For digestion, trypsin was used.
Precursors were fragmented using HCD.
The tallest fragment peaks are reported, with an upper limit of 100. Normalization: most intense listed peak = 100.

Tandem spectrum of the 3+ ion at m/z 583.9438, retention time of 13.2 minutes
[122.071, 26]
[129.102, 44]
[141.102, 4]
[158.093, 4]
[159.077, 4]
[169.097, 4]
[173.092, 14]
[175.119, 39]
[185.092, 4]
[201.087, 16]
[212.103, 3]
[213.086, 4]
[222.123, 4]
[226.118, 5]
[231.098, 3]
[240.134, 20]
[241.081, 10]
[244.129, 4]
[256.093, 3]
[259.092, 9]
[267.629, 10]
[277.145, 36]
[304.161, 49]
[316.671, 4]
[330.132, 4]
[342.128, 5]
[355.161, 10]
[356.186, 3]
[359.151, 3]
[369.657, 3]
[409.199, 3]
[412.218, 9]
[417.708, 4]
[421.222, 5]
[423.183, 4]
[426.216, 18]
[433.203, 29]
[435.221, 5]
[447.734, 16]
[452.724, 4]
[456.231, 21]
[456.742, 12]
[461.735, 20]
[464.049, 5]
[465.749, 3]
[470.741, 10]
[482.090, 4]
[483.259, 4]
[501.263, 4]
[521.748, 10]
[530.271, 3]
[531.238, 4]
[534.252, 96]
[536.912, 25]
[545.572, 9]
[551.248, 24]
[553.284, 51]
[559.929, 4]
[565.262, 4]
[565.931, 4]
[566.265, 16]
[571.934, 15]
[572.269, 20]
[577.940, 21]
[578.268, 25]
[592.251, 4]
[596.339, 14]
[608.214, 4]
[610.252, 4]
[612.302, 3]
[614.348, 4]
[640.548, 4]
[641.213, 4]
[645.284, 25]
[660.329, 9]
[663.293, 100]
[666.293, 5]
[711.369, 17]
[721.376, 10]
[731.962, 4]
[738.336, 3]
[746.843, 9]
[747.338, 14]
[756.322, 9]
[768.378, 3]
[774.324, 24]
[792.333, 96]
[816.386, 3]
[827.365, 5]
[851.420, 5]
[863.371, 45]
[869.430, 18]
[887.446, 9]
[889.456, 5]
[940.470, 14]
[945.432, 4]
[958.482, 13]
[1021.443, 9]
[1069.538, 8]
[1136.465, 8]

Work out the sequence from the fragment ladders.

A precursor at m/z 583.9438 with charge 3+ means a neutral mass of 1748.810 Da.

Take water plus a proton (19.018) as the start and read the y series from the C-terminus:
y1 175.119: +156.101 = R
y2 304.161: +129.042 = E
y3 433.203: +129.042 = E
y4 534.252: +101.049 = T
y5 663.293: +129.041 = E
y6 792.333: +129.040 = E
y7 863.371: +71.038 = A
y9 1021.443: +158.072 = a gap (could be A + S, or G + T, in either order)
y10 1136.465: +115.022 = D
Whole peptide (MH+) minus the last y ion: 613.35 = an open gap

b-ion series, N-terminus onward, starting at 1.007 (a proton):
b 501.263: +500.256 = an open gap
b 614.348: +113.085 = L/I
b 887.446: +273.098 = a gap (could be C(+57.02) + L/I, or S + W, in either order)
b 958.482: +71.036 = A

Partial sequence: (500.256 Da)LD(158.072 Da)AEETEER. L is written for L/I.

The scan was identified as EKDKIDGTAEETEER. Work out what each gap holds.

The gap of 500.256 is EKDK, calculated 500.259.
The gap of 158.072 is GT, calculated 158.069.
Calculated mass 1748.806 Da; observed 1748.810 Da.

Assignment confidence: 0.99
Peak annotations:
y1 175.119
y2 304.161
y3 433.203
y4 534.252
y4++ 267.629
y5 663.293
y6 792.333
y7 863.371
y9 1021.443
y10 1136.465
y13++ 746.843
b4 501.263
b5 614.348
b8 887.446
b9 958.482
y1-NH3 158.093
y5-H2O 645.284
y6-H2O 774.324
y7-H2O++ 423.183
b2-H2O 240.134
b3-H2O 355.161
b4-H2O 483.259
b5-H2O 596.339
b6-H2O 711.369
b6-H2O++ 356.186
b7-H2O 768.378
b8-H2O 869.430
b8-H2O++ 435.221
b9-H2O 940.470
b9-H2O++ 470.741
prec-H2O+++ 577.940
prec-NH3+++ 578.268
internal GT 159.077
internal TA 173.092
internal AE 201.087
internal ET-H2O 213.086
internal ET 231.098
internal EE-H2O 241.081
internal KD 244.129
internal EE 259.092
y13++ 13C 747.338